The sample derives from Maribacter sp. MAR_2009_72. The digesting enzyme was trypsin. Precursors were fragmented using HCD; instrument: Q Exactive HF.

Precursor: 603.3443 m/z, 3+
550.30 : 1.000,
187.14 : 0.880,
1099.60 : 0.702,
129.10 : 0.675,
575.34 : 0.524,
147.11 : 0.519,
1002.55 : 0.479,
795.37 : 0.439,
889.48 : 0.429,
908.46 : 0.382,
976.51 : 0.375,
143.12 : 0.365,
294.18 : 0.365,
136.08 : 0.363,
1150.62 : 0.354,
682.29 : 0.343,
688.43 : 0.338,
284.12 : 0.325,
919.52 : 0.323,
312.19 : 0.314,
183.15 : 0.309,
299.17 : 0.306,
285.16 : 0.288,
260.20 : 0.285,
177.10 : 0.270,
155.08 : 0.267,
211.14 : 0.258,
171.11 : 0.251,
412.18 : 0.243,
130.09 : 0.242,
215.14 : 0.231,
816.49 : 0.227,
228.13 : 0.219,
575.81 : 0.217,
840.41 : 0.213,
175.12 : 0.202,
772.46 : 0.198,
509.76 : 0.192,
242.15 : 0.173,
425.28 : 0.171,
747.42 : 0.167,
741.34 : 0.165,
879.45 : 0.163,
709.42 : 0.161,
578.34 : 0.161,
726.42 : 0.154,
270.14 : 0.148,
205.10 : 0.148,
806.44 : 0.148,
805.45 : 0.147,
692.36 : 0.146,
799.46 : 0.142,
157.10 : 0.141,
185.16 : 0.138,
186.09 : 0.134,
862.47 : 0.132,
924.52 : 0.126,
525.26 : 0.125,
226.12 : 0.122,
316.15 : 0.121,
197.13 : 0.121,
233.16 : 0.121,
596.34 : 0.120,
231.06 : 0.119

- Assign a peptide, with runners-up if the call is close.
  VGQPITLPGEQISEVIK 99%

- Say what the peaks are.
  129.10,a2
130.09,y1-NH3
147.11,y1
157.10,b2
260.20,y2
284.12,internal PGE
285.16,b3
294.18,internal PIT-H2O
312.19,internal PIT
316.15,internal SEV
412.18,internal PGEQ
425.28,internal PITL
525.26,internal PGEQI
550.30,y10 2+
575.34,y5
596.34,b6
688.43,y6
709.42,b7
799.46,y7-NH3
816.49,y7
1002.55,y9
1099.60,y10

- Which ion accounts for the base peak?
  The ion observed at m/z 550.30 is y10 2+. It represents the last 10 residues (PGEQISEVIK), charge 2+.

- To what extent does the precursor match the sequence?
  The error is +1.1 ppm relative to the theoretical m/z of 603.3436.

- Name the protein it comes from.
  Beta-barrel assembly machine subunit BamA (SAMN05192540_1820, A0A1H4N1U9, Maribacter dokdonensis), residues 61 to 77; it is shared, with other genes numbering 1.

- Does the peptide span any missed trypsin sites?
  No missed cleavages.